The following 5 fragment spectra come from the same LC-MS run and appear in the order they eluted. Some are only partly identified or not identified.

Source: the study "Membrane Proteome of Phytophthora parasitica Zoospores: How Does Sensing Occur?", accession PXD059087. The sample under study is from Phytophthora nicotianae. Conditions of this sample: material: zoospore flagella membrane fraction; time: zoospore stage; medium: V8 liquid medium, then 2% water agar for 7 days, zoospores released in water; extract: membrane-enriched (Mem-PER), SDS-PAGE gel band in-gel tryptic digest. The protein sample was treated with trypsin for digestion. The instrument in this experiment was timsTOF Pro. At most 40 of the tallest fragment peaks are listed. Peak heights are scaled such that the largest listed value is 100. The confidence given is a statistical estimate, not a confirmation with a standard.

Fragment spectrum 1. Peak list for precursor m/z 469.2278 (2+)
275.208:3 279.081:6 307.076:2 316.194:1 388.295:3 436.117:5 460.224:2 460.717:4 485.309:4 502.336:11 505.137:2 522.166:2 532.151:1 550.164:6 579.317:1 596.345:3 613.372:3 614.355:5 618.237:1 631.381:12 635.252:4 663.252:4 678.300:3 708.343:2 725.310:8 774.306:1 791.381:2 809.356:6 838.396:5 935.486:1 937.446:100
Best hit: C(pyrocam)YENIKK - 70%
Ion assignments: y2 at 275.208, y3 at 388.295, y4 at 502.336, y5 at 631.381, y5++ at 316.194, b2 at 307.076, b3 at 436.117, b4 at 550.164, b5 at 663.252, y4-NH3 at 485.309, y5-H2O at 613.372, y5-NH3 at 614.355, b4-H2O at 532.151, b6-NH3 at 774.306, a2 at 279.081, a4 at 522.166, a5 at 635.252, parent-H2O++ at 460.224, parent-NH3++ at 460.717, parent at 937.446

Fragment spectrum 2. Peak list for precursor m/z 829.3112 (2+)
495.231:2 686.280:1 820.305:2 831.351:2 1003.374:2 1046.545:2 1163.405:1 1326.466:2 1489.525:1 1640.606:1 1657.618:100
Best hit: PAYYC(cam)DSDSYC(cam)EK - 90%
Ion assignments: y5 at 686.280, y8 at 1003.374, y9 at 1163.405, y10 at 1326.466, y11 at 1489.525, b4 at 495.231, parent-H2O++ at 820.305, parent at 1657.618

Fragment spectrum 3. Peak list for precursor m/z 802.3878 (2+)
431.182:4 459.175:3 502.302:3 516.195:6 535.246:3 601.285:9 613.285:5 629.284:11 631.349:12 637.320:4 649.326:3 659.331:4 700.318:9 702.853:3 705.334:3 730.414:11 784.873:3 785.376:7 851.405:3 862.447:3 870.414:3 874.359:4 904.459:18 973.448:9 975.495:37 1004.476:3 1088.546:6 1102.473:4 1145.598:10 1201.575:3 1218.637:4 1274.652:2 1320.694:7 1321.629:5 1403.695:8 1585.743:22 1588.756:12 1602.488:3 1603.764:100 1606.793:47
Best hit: AEEEGIAC(pam)VENIAGK - 90%
Ion assignments: y5 at 502.302, y6 at 631.349, y7 at 730.414, y8 at 904.459, y9 at 975.495, y11 at 1145.598, y12 at 1274.652, y13 at 1403.695, b4 at 459.175, b5 at 516.195, b6 at 629.284, b7 at 700.318, b8 at 874.359, b9 at 973.448, b10 at 1102.473, a4 at 431.182, a6 at 601.285, parent at 1603.764

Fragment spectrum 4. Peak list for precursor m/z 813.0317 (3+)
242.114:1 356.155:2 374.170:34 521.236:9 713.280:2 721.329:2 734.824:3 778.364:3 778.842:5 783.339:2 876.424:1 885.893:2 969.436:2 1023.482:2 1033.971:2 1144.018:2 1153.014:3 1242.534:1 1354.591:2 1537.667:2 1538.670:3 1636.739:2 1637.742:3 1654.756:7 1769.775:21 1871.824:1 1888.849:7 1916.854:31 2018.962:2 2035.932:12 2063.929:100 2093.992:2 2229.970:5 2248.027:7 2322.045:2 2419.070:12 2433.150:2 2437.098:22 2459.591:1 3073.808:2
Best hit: TTHTFQGHESDINSVDFFPSGN - 90%
Ion assignments: y4 at 374.170, y5 at 521.236, y7 at 783.339, y9 at 969.436, b12 at 1354.591, b13++ at 734.824, b15 at 1654.756, b16 at 1769.775, b17 at 1916.854, b18 at 2063.929, b20 at 2248.027, b21++ at 1153.014, y4-H2O at 356.155, b14-H2O at 1537.667, b14-NH3 at 1538.670, b15-H2O at 1636.739, b15-NH3 at 1637.742, b20-H2O at 2229.970, b21-H2O++ at 1144.018, a17 at 1888.849, a18 at 2035.932, parent at 2437.098, PSG internal at 242.114

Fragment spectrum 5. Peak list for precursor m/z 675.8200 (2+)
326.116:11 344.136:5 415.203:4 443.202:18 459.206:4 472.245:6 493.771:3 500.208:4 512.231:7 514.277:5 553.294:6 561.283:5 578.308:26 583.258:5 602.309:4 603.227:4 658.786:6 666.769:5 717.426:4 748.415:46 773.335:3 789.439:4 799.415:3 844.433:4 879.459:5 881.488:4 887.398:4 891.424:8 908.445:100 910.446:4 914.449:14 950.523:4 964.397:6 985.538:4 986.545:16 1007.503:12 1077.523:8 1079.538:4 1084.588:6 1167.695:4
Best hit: C(pyrocam)TVVC(cam)AVQQFR - 40%
Ion assignments: y4 at 578.308, y6 at 748.415, y7 at 908.445, y8 at 1007.503, b4 at 443.202, b5 at 603.227, b7 at 773.335, y4-NH3 at 561.283, y7-NH3 at 891.424, b3-H2O at 326.116, a4 at 415.203, C(cam)AVQ internal at 459.206